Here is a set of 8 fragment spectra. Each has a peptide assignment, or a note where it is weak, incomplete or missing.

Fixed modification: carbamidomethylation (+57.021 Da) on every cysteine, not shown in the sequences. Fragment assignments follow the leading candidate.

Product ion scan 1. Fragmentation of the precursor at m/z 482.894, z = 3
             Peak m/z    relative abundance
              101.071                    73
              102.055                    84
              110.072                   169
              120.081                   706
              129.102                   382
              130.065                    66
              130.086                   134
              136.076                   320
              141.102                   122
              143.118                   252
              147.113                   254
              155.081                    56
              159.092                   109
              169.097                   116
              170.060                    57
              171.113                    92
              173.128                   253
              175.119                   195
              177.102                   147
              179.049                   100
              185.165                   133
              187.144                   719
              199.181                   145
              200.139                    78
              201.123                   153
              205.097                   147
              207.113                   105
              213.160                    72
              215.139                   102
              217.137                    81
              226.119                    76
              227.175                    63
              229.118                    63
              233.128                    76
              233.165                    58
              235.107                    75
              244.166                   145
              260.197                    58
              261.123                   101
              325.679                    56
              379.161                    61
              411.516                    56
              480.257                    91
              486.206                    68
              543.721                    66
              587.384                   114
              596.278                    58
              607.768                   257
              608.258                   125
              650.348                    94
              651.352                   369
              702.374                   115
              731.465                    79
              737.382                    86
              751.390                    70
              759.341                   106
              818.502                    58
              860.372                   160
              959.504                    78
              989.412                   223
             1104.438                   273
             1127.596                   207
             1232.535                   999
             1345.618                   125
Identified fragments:
ion	m/z
y1	175.119
y8	989.412
y9	1104.438
y10	1232.535
y10^3	411.516
y11	1345.618
b2	215.139
y8-H2O^2	486.206
y9-H2O^2	543.721
y10-H2O^2	607.768
y10-NH3^2	608.258
a2	187.144
immonium F	120.081
immonium W	159.092
Shortlist:
- TIKDEGFGSLWR, carrying a calcium ion in place of two protons (+37.947 Da) at an undetermined site | 35%

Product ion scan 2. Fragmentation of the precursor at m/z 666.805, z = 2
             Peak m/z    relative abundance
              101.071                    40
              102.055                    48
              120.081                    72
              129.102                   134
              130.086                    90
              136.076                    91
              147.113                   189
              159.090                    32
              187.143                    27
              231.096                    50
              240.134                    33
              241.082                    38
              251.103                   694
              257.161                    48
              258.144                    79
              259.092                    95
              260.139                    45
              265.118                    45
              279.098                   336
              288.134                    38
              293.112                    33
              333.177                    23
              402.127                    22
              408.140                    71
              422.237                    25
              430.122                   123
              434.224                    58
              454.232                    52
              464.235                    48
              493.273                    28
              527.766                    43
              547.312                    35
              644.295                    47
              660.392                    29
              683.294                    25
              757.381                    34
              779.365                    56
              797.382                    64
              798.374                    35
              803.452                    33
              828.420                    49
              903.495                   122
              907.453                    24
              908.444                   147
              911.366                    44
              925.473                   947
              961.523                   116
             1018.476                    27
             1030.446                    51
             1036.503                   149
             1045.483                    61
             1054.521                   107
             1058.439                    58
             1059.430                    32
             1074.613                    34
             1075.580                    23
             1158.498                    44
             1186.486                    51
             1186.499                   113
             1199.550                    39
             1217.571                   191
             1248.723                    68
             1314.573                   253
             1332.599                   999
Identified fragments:
ion	m/z
y1	147.113
y3	422.237
y4	493.273
y5	644.295
y6	757.381
y7	828.420
y8	925.473
y9	1054.521
y9^2	527.766
y10	1217.571
b2	279.098
b3	408.140
b8	911.366
b9	1058.439
b10	1186.499
y1-H2O	129.102
y1-NH3	130.086
y2-H2O	257.161
y2-NH3	258.144
y8-H2O	907.453
y8-NH3	908.444
y8-H2O^2	454.232
y9-H2O	1036.503
y10-H2O	1199.550
a2	251.103
a9	1030.446
a10	1158.498
p	1332.599
int YE-CO	265.118
int YE	293.112
immonium Q	101.071
immonium E	102.055
immonium F	120.081
immonium Y	136.076
Shortlist:
- DYEPAIEAFQK + a sodium ion in place of a proton (+21.982 Da) (site open) | 90%

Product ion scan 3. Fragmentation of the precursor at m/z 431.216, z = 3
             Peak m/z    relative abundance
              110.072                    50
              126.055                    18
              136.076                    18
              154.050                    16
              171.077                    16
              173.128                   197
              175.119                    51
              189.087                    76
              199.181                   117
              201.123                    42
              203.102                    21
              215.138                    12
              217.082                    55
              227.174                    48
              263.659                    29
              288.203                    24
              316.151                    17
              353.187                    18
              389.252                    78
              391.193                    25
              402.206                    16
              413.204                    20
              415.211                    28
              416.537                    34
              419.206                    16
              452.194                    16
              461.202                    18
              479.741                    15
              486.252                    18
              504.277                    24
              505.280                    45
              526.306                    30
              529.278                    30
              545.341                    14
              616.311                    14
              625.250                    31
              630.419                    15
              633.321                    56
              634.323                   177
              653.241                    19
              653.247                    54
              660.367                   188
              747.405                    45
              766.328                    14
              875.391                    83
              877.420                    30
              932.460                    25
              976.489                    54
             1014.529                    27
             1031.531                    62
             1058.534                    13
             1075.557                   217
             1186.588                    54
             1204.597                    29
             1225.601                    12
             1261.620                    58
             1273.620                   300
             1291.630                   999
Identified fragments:
ion	m/z
y1	175.119
y2	288.203
y3	389.252
y4	526.306
y4^2	263.659
y7	877.420
y8	976.489
y9	1075.557
y10	1204.597
y10^3	402.206
b2	217.082
b3	316.151
b5	486.252
b6	653.247
b7	766.328
b8^2	452.194
y8-H2O^2	479.741
y9-NH3	1058.534
y9-H2O^2	529.278
y10-H2O	1186.588
a2	189.087
a6	625.250
p	1291.630
immonium H	110.072
Shortlist:
- SEVVAEIHTLR plus a calcium ion in place of two protons (+37.947 Da), site not determined | 90%

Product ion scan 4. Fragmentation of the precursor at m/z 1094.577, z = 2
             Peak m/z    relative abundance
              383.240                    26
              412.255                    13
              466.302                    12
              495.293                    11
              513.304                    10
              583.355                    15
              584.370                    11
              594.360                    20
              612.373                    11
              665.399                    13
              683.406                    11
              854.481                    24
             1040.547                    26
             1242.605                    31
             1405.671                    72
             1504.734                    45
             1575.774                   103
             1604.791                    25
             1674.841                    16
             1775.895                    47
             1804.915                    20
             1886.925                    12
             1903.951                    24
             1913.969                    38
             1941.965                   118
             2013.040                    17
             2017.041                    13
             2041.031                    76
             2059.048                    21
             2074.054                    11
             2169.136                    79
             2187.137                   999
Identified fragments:
ion	m/z
y3	383.240
y5	583.355
y7	854.481
y9	1040.547
y11	1242.605
y12	1405.671
y13	1504.734
y14	1575.774
y15	1674.841
y16	1775.895
y17	1903.951
y18	2017.041
y19	2074.054
b4	412.255
b5	513.304
b6	612.373
b7	683.406
b15	1604.791
b17	1804.915
b18	1941.965
b19	2041.031
y17-NH3	1886.925
b5-H2O	495.293
b6-H2O	594.360
b7-H2O	665.399
a18	1913.969
a19	2013.040
p	2187.137
Shortlist:
- LGIQTVAVYSDADRDSLHVK isolated at M+1 | 99%
Explained intensity: 94%

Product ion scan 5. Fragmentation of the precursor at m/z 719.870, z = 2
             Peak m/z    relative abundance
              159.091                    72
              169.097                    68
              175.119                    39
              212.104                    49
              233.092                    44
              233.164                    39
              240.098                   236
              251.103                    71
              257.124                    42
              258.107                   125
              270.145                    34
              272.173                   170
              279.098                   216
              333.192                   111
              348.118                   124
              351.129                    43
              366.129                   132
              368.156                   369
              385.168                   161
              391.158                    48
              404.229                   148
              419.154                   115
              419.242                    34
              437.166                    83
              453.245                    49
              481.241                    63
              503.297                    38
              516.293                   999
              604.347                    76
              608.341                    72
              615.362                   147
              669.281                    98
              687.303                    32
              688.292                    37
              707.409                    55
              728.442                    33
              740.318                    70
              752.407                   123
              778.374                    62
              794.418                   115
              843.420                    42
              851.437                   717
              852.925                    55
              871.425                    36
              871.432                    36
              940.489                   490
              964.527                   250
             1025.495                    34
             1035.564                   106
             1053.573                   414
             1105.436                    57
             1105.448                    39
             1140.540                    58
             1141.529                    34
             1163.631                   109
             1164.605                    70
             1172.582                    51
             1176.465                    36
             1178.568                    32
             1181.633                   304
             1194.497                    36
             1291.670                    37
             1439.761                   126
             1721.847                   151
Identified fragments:
ion	m/z
y1	175.119
y2	272.173
y3	419.242
y4	516.293
y5	615.362
y6	728.442
y8	940.489
y9	1053.573
y10	1181.633
b2	258.107
y7-H2O^2	404.229
y9-H2O	1035.564
y10-H2O	1163.631
y10-NH3	1164.605
y11-H2O	1291.670
b2-H2O	240.098
b3-H2O	368.156
b4-H2O	481.241
int QQ	257.124
Shortlist:
- EQQIDD[-18.0106]LVPFPR | 50%
- EQQID[-18.0106]DLVPFPR | 40%
The doubt is over which residue is modified.

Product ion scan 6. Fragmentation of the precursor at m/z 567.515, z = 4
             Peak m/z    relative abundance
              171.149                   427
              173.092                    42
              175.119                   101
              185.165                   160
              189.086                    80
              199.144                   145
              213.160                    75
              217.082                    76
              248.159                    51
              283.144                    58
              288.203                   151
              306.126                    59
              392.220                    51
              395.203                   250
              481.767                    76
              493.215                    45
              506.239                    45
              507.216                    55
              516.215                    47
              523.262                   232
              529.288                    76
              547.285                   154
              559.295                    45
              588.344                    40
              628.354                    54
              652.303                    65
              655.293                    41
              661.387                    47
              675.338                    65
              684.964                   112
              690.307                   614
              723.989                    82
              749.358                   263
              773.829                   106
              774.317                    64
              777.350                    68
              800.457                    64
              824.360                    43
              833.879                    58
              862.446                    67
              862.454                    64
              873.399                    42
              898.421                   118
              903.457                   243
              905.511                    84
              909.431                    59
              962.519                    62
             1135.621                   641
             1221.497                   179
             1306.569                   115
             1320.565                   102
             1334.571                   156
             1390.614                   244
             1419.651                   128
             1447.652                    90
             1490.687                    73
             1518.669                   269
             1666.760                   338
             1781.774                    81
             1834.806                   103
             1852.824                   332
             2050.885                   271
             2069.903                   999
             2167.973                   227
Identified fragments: no assignments
Shortlist: unidentified

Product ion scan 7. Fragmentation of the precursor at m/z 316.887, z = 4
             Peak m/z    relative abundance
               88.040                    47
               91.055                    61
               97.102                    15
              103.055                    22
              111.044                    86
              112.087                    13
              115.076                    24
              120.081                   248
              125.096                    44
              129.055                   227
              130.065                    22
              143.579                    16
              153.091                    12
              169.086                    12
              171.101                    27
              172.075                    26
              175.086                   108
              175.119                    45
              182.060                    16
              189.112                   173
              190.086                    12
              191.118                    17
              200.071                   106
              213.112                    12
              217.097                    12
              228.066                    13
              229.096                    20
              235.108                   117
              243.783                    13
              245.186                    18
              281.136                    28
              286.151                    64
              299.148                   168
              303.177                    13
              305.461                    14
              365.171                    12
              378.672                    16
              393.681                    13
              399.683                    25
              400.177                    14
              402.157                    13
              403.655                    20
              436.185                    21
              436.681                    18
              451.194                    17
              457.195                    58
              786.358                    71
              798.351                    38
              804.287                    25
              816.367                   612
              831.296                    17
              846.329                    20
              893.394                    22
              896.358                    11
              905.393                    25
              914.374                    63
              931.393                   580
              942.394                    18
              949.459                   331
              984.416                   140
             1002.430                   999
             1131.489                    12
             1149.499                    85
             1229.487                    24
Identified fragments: no assignments
Shortlist: unassigned

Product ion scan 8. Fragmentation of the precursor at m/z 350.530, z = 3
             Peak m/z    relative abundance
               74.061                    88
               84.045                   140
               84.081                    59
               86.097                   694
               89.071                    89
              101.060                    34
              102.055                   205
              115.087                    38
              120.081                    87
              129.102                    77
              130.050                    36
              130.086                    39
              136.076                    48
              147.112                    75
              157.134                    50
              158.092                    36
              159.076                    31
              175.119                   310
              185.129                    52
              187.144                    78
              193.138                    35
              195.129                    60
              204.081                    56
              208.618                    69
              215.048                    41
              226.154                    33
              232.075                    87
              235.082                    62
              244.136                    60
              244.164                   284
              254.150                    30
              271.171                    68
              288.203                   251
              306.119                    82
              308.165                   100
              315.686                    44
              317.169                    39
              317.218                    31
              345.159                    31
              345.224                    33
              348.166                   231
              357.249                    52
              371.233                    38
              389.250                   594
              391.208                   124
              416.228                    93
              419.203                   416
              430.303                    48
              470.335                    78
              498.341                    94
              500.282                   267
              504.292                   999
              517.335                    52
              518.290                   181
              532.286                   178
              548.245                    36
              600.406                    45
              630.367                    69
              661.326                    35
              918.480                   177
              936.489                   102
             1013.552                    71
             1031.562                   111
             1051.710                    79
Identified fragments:
ion	m/z
y1	175.119
y2	288.203
y3	389.250
y3^2	195.129
y4	518.290
y8	936.489
b3	348.166
b4	419.203
b5	532.286
b6	661.326
y1-NH3	158.092
y4-H2O	500.282
y8-H2O	918.480
a4	391.208
a5	504.292
int AL-CO	157.134
int AL	185.129
int D[-18.0106]H	235.082
int D[-18.0106]HA	306.119
immonium T	74.061
immonium E-H2O	84.045
immonium L/I	86.097
immonium E	102.055
Shortlist:
- ID[-18.0106]HALETIR | 85%
Explained intensity: 67%

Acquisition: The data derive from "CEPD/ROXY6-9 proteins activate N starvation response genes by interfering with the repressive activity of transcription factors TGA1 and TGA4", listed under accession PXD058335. Taxon: Arabidopsis thaliana. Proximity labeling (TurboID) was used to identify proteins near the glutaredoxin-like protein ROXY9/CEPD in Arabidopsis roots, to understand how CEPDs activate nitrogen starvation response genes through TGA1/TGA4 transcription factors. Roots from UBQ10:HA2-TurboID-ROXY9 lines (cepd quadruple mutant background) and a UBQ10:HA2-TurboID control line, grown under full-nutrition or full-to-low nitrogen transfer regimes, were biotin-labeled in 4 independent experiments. The digesting enzyme was trypsin. The mass spectrometer was Q Exactive HF. Charge deconvolution was applied to those fragments whose charge was readable.